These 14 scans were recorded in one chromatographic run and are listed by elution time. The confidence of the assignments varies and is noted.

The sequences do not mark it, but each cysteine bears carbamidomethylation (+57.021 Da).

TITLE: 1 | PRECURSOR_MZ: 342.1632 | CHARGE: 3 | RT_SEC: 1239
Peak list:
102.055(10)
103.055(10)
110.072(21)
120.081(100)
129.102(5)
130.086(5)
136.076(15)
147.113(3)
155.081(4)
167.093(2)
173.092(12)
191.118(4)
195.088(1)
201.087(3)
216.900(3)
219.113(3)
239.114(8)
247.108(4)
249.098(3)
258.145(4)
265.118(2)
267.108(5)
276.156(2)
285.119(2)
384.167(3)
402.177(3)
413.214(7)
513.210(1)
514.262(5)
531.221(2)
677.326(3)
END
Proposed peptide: FAEYTHEK
Confidence: near certain
Chemical formula: C47H65N11O15
Bond coverage: 6 of 7
Protein match: Ryanodine receptor 1 (Ryr1, E9PZQ0)
Protein positions: 2759-2766
Order taken from the database: F1-A2
Peak annotations: 102.06 is imm. E, 110.07 is imm. H, 120.08 is imm. F, 129.10 is y1-18, 130.09 is y1-17, 136.08 is imm. Y, 147.11 is y1, 173.09 is AE-28 internal, 191.12 is a2, 201.09 is AE internal, 219.11 is b2, 239.11 is TH internal, 247.11 is YT-18 internal, 249.10 is HE-18 internal, 258.15 is y2-18, 265.12 is YT internal, 267.11 is HE internal, 276.16 is y2, 384.17 is YTH-18 internal, 402.18 is YTH internal, 413.21 is y3, 514.26 is y4, 531.22 is EYTH internal, 677.33 is y5

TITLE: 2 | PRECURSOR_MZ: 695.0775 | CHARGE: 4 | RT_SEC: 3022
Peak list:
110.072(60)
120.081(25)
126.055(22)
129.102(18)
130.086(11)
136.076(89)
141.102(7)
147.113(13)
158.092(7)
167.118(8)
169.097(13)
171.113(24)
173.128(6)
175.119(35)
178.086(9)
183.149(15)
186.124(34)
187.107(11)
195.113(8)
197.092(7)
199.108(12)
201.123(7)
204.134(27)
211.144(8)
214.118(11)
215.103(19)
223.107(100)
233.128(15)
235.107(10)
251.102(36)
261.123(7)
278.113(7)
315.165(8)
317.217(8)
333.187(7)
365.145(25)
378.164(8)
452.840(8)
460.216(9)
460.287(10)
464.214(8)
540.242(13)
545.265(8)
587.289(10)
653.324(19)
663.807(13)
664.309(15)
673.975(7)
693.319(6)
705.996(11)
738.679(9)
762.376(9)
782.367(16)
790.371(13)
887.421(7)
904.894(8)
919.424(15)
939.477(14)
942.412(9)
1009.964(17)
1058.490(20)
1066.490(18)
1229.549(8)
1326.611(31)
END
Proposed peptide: SYNVTPPPIEESHPYFHEIYSDR
Confidence: near certain
Chemical formula: C127H177N31O40
Bond coverage: 14 of 22
Protein match: Bisphosphoglycerate mutase (Bpgm, P15327)
Protein positions: 118-140
Order taken from the database: S1-Y2, T5-P6, P8-I9, E10-H13, Y20-D22
Peak annotations: 110.07 is imm. H, 120.08 is imm. F, 136.08 is imm. Y, 158.09 is y1-17, 167.12 is PP-28 internal, 171.11 is TP-28 internal, 173.13 is VT-28 internal, 175.12 is y1, 183.15 is PI-28 internal, 186.12 is NV-28 internal, 195.11 is PP internal, 199.11 is TP internal, 201.12 is VT internal, 211.14 is PI internal, 214.12 is NV internal, 223.11 is a2, 233.13 is PY-28 internal, 251.10 is b2, 261.12 is PY internal, 278.11 is YN internal, 315.17 is NVT internal, 365.15 is b3, 460.22 is y7^2, 464.21 is b4, 540.24 is y4, 653.32 is y5, 663.81 is y10^2, 664.31 is y10^2+i, 693.32 is PIEESH internal, 706.00 is y17^3, 782.37 is y6, 904.89 is y14^2, 919.42 is y7, 1009.96 is y16^2, 1058.49 is y17^2, 1066.49 is y8, 1229.55 is y9, 1326.61 is y10

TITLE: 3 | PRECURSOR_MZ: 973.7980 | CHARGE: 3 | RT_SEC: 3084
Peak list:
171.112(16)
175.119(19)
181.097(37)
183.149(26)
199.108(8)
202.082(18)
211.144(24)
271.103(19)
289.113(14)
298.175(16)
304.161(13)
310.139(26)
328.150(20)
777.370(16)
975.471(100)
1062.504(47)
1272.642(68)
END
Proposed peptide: SNSVDTGPSSSLSTPTEPLSPTSSLGEER
Confidence: very likely
Chemical formula: C119H195N33O52
Bond coverage: 8 of 28
Protein match: Glycogen [starch] synthase, muscle (Gys1, Q9Z1E4)
Protein positions: 709-737
Order taken from the database: S1-N2, V4-E17, P18-L19, P21-T22, S23-E27
Peak annotations: 171.11 is LG internal, 175.12 is y1, 181.10 is TP-18 internal, 183.15 is PL-28 internal, 199.11 is TP internal, 202.08 is b2, 211.14 is PL internal, 271.10 is b3-18, 289.11 is b3, 298.18 is PLS internal, 304.16 is y2, 310.14 is PTE-18 internal, 328.15 is PTE internal, 777.37 is y7, 975.47 is y9, 1062.50 is y10, 1272.64 is y12

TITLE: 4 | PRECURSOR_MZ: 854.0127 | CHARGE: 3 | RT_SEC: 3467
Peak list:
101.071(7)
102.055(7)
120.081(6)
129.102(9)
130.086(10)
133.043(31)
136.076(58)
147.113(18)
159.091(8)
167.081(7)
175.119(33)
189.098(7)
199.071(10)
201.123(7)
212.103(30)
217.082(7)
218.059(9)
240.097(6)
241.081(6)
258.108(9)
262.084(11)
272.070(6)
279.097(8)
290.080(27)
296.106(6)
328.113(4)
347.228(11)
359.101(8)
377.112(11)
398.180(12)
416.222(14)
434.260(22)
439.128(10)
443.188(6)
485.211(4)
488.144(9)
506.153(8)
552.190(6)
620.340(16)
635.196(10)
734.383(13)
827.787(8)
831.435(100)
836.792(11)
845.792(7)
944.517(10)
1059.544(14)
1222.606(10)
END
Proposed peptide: CESEEQEDGGGCYDIPNWSSLK
Confidence: near certain
Chemical formula: C105H154N28O43S2
Bond coverage: 13 of 21
Protein match: Glycogen debranching enzyme (Agl, F8VPN4)
Protein positions: 911-932
Order taken from the database: C1-E2, Q6-C12, S20-L21
Peak annotations: 101.07 is imm. Q, 102.06 is imm. E, 129.10 is y1-18, 130.09 is y1-17, 133.04 is a1, 136.08 is imm. Y, 147.11 is y1, 159.09 is imm. W, 199.07 is ES-18 internal, 201.12 is SL internal, 212.10 is PN internal, 217.08 is ES internal, 218.06 is GC internal, 240.10 is EQ-18 internal, 258.11 is EQ internal, 262.08 is a2, 272.07 is b2-18, 279.10 is YD internal, 290.08 is b2, 347.23 is y3, 359.10 is b3-18, 377.11 is b3, 398.18 is PNW internal, 416.22 is y7^2, 434.26 is y4, 439.13 is CYD internal, 485.21 is PNWS internal, 488.14 is b4-18, 506.15 is b4, 620.34 is y5, 635.20 is b5, 734.38 is y6, 831.44 is y7, 944.52 is y8, 1059.54 is y9, 1222.61 is y10

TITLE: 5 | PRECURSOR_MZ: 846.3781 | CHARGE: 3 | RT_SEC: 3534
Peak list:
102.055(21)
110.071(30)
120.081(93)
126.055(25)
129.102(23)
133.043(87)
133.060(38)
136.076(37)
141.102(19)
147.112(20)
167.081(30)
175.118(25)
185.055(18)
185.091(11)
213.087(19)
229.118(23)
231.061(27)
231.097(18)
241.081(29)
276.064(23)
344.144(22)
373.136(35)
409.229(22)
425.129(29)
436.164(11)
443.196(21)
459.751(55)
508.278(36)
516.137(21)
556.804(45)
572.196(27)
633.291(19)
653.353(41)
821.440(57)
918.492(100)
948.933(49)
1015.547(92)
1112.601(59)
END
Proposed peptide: EEDCFQILDDCPPPPAPFPHR
Confidence: very likely
Chemical formula: C112H161N29O35S2
Bond coverage: 7 of 20
Protein match: Myosin light chain kinase 2, skeletal/cardiac muscle (Mylk2, Q8VCR8)
Protein positions: 267-287
Order taken from the database: E1-C11, P15-A16, P17-F18, P19-H20
Peak annotations: 102.06 is a1, 110.07 is imm. H, 120.08 is imm. F, 133.04 is imm. C(cam), 175.12 is y1, 229.12 is LD internal, 231.06 is DD internal, 231.10 is a2, 241.08 is b2-18, 276.06 is DC internal, 344.14 is LDD internal, 409.23 is y3, 436.16 is CFQ internal, 459.75 is y8^2, 508.28 is y9^2, 516.14 is b4-18, 556.80 is y10^2, 653.35 is y5, 821.44 is y7, 918.49 is y8, 1015.55 is y9, 1112.60 is y10

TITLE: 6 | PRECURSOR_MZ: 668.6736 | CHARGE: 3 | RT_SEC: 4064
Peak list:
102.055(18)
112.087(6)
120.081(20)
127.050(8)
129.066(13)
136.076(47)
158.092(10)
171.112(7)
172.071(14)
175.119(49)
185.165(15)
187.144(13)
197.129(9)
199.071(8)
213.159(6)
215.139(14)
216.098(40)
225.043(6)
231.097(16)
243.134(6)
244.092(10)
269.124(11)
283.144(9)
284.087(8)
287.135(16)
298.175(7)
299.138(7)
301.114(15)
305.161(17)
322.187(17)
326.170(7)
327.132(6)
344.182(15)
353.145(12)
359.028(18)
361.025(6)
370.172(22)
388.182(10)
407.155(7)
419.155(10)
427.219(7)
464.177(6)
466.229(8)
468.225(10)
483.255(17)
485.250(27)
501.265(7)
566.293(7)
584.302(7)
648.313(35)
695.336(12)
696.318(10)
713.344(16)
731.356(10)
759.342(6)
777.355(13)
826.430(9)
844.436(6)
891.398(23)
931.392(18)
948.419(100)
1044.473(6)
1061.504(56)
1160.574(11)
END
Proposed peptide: TNATITELVIGNEYYFR
Confidence: near certain
Chemical formula: C91H138N22O29
Bond coverage: 14 of 16
Protein match: Myosin-binding protein C, slow-type (Mybpc1, A0A571BEN1)
Protein positions: 957-973
Order taken from the database: T1-N2, T6-E7
Peak annotations: 102.06 is imm. E, 112.09 is imm. R-17, 120.08 is imm. F, 136.08 is imm. Y, 158.09 is y1-17, 171.11 is IG internal, 172.07 is GN internal, 175.12 is y1, 185.17 is LV-28 internal, 187.14 is TI-28 internal, 197.13 is TI-18 internal, 199.07 is b2-17, 213.16 is LV internal, 215.14 is TI internal, 216.10 is b2, 231.10 is TE internal, 243.13 is EL internal, 244.09 is NE internal, 269.12 is b3-18, 287.14 is b3, 299.14 is YY-28 internal, 301.11 is GNE internal, 305.16 is y2-17, 322.19 is y2, 326.17 is ITE-18 internal, 327.13 is YY internal, 344.18 is ITE internal, 370.17 is b4-18, 388.18 is b4, 407.16 is NEY internal, 464.18 is GNEY internal, 468.23 is y3-17, 483.26 is b5-18, 485.25 is y3, 501.27 is b5, 584.30 is b6-18, 648.31 is y4, 713.34 is b7-18, 731.36 is b7, 759.34 is y5-18, 777.36 is y5, 826.43 is b8-18, 844.44 is b8, 891.40 is y6, 931.39 is y7-17, 948.42 is y7, 1044.47 is y8-17, 1061.50 is y8, 1160.57 is y9

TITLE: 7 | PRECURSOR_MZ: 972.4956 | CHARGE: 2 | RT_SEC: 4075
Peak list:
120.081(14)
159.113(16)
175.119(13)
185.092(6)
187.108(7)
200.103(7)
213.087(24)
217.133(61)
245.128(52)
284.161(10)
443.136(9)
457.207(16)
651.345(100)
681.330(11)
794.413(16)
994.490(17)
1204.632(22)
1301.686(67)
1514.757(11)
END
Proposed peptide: SVPFPDPPLAEISFSNAR
Confidence: very likely
Chemical formula: C89H134N22O27
Bond coverage: 8 of 17
Protein match: Nascent polypeptide-associated complex subunit alpha, muscle-specific form (Naca, P70670)
Protein positions: 647-664
Order taken from the database: S1-V2, F4-D6, P8-L9, A10-E11, S13-A17
Peak annotations: 120.08 is imm. F, 159.11 is a2, 175.12 is y1, 185.09 is PD-28 internal, 187.11 is b2, 213.09 is PD internal, 217.13 is PF-28 internal, 245.13 is PF internal, 284.16 is b3, 457.21 is PFPD internal, 651.35 is y12^2, 681.33 is y6, 794.41 is y7, 994.49 is y9, 1204.63 is y11, 1301.69 is y12

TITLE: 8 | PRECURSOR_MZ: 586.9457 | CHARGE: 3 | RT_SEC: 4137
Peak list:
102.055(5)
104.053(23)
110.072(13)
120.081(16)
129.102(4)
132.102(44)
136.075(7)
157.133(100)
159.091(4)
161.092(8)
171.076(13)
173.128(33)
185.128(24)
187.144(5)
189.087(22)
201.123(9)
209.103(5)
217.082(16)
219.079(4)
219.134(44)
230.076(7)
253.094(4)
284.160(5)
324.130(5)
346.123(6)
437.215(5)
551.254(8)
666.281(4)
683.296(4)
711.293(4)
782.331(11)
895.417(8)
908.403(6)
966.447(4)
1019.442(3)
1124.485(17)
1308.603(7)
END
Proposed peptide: AISEELDHALNDMTSI
Confidence: very likely
Chemical formula: C73H119N19O29S
Bond coverage: 6 of 15
Protein match: Tropomyosin alpha-1 chain (Tpm1, P58771)
Protein positions: 269-284
Order taken from the database: A1-I2, S3-H8, L10-D12, M13-T14
Peak annotations: 102.06 is imm. E, 104.05 is imm. M, 110.07 is imm. H, 132.10 is y1, 157.13 is a2, 161.09 is TS-28 internal, 171.08 is TS-18 internal, 185.13 is b2, 189.09 is TS internal, 201.12 is y2-18, 209.10 is HA internal, 217.08 is SE internal, 219.13 is y2, 230.08 is ND internal, 253.09 is DH internal, 324.13 is DHA internal, 346.12 is SEE internal, 437.22 is LDHA internal, 895.42 is b8, 966.45 is b9, 1308.60 is b12

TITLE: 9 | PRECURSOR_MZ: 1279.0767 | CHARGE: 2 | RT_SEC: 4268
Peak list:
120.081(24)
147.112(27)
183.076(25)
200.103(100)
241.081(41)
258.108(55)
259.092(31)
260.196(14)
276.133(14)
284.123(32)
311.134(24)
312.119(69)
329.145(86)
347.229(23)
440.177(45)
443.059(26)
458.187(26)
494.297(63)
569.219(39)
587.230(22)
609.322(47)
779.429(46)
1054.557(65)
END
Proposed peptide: EEAQEIDCNDEAVFQAVDFSLK
Confidence: very likely
Chemical formula: C109H165N27O42S
Bond coverage: 10 of 21
Order taken from the database: A3-Q4, I6-V13, F14-Q15, A16-V17
Peak annotations: 120.08 is imm. F, 147.11 is y1, 200.10 is AQ internal, 241.08 is b2-18, 258.11 is QE internal, 259.09 is b2, 260.20 is y2, 276.13 is FQ internal, 311.13 is EAQ-18 internal, 312.12 is b3-18, 329.15 is EAQ internal, 347.23 is y3, 440.18 is b4-18, 458.19 is b4, 494.30 is y4, 569.22 is b5-18, 587.23 is b5, 609.32 is y5, 779.43 is y7, 1054.56 is y9

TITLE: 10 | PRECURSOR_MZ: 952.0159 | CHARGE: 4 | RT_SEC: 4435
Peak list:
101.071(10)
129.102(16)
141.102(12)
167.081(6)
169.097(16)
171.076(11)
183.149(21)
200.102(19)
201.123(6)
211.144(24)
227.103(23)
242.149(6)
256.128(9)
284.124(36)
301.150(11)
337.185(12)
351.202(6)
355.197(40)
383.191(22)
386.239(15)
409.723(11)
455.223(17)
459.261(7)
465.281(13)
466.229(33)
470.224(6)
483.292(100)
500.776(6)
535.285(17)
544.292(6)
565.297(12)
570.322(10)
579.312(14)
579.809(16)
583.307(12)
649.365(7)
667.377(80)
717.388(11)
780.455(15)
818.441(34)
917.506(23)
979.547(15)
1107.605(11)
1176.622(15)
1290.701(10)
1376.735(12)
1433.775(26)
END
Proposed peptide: LPPGVDPAAVTSALSPEGVLSIQATPASAQAQLPSPPAAK
Confidence: very likely
Chemical formula: C169H278N44O55
Bond coverage: 14 of 39
Protein match: Heat shock protein beta-6 (Hspb6, Q5EBG6)
Protein positions: 123-162
Order taken from the database: L1-P2, P3-D6, P7-A9, T11-A13, L14-S15, P16-T25, P26-A29, A31-Q32, P37-K40
Peak annotations: 101.07 is imm. Q, 129.10 is y1-18, 141.10 is PA-28 internal, 169.10 is PA internal, 183.15 is a2, 200.10 is QA internal, 201.12 is y2-17, 211.14 is b2, 227.10 is PE internal, 242.15 is y5^2, 256.13 is PAS internal, 284.12 is DPA internal, 301.15 is QAT internal, 337.19 is PPAA internal, 351.20 is PPGV internal, 383.19 is VDPA internal, 386.24 is y4, 455.22 is PASAQ internal, 466.23 is PPGVD internal, 483.29 is y5, 570.32 is y6, 579.31 is b6, 583.31 is PEGVLS internal, 649.37 is y7-18, 667.38 is y7, 717.39 is y15^2, 780.46 is y8, 818.44 is b9, 917.51 is b10, 979.55 is y10, 1107.61 is y11, 1176.62 is b13, 1376.74 is b15, 1433.78 is y15

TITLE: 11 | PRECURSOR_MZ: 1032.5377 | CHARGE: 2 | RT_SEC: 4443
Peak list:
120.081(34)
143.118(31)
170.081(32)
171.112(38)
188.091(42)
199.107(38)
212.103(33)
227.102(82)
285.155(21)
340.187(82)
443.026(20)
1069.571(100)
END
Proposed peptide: AVNPELLEEPPALSFFYK
Confidence: toss-up
Peak annotations: 120.08 is imm. F, 143.12 is a2, 171.11 is b2, 199.11 is PE-28 internal, 212.10 is NP internal, 227.10 is PE internal, 285.16 is b3, 340.19 is PEL internal, 1069.57 is y9

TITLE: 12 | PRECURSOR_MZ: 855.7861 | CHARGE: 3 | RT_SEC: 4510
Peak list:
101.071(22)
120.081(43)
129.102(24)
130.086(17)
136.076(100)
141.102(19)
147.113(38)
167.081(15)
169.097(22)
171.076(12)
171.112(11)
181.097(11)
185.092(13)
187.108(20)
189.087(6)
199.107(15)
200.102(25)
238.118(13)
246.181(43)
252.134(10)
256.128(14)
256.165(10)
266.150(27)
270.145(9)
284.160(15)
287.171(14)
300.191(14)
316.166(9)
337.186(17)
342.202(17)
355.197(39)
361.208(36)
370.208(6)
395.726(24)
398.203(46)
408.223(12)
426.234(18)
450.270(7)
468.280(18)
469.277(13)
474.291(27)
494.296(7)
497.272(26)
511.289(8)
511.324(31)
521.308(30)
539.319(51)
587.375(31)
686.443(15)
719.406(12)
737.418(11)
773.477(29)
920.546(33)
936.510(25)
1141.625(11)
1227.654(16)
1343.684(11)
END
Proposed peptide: APSVALPTAQVSTDSGYFSVLLDVK
Confidence: near certain
Chemical formula: C116H185N27O38
Bond coverage: 16 of 24
Protein match: Heat shock protein beta-6 (Hspb6, Q5EBG6)
Protein positions: 57-81
Order taken from the database: A1-P2, P7-T8, A9-Q10, V11-D14, S15-Y17
Peak annotations: 101.07 is imm. Q, 120.08 is imm. F, 129.10 is y1-18, 130.09 is y1-17, 136.08 is imm. Y, 141.10 is a2, 147.11 is y1, 167.08 is PS-18 internal, 169.10 is b2, 171.08 is ST-18 internal, 171.11 is VA internal, 181.10 is PT-18 internal, 185.09 is PS internal, 187.11 is SV internal, 189.09 is ST internal, 199.11 is PT internal, 200.10 is AQ internal, 238.12 is b3-18, 246.18 is y2, 252.13 is PTA-18 internal, 256.13 is b3, 266.15 is PSV-18 internal, 270.15 is PTA internal, 284.16 is PSV internal, 300.19 is SVL internal, 337.19 is b4-18, 342.20 is LLD internal, 355.20 is b4, 361.21 is y3, 398.20 is PTAQ internal, 408.22 is b5-18, 426.23 is b5, 468.28 is PSVAL internal, 474.29 is y4, 497.27 is PTAQV internal, 511.32 is a6, 521.31 is b6-18, 539.32 is b6, 587.38 is y5, 686.44 is y6, 719.41 is b8-18, 737.42 is b8, 773.48 is y7, 920.55 is y8, 936.51 is b10, 1227.65 is y11

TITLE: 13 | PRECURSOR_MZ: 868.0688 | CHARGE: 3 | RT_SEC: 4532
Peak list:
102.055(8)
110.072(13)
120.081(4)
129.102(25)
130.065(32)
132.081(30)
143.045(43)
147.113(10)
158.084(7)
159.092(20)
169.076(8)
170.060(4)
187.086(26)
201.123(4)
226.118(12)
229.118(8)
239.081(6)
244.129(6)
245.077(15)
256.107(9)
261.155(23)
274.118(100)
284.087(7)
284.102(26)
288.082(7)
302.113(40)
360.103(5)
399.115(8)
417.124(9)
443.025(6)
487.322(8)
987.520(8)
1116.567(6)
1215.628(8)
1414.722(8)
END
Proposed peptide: DWEGDDEVELAQVEHYAELLNK
Confidence: very likely
Chemical formula: C114H168N28O42
Bond coverage: 8 of 21
Order taken from the database: D1-W2, E3-L10, A11-Q12, H15-E18
Peak annotations: 102.06 is imm. E, 110.07 is imm. H, 129.10 is y1-18, 147.11 is y1, 159.09 is imm. W, 201.12 is EV-28 internal, 229.12 is EV internal, 244.13 is y2-17, 245.08 is DE internal, 261.16 is y2, 274.12 is a2, 284.10 is b2-18, 288.08 is GDD internal, 302.11 is b2, 360.10 is DDE internal, 417.12 is EGDD internal, 487.32 is y4, 987.52 is y8, 1116.57 is y9, 1215.63 is y10, 1414.72 is y12

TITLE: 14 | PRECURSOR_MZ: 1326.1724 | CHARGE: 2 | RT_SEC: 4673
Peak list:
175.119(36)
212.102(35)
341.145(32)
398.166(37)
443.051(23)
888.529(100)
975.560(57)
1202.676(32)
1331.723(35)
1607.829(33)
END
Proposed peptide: GPNEYIQEIEFENLSPGSVIIFR
Confidence: very likely
Chemical formula: C121H183N29O38
Bond coverage: 7 of 22
Protein match: Glycogen debranching enzyme (Agl, F8VPN4)
Protein positions: 827-849
Order taken from the database: G1-E4, Y5-I9, E10-F11, N13-L14, P16-F22
Peak annotations: 175.12 is y1, 212.10 is PN internal, 341.15 is PNE internal, 398.17 is b4, 888.53 is y8, 975.56 is y9, 1202.68 is y11, 1331.72 is y12, 1607.83 is y14

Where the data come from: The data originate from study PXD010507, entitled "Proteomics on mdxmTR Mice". The origin of the sample is Mus musculus. Muscle homogenised in ammonium bicarbonate, desalted, RapiGest denaturation, TCEP reduction, iodoacetamide alkylation, overnight trypsin digestion; nano-LC (Ultimate 3000, 120 min) on Q Exactive, DDA top-10, HCD NCE 30. Proteins were subjected to digestion with trypsin. Spectrometer: Q Exactive.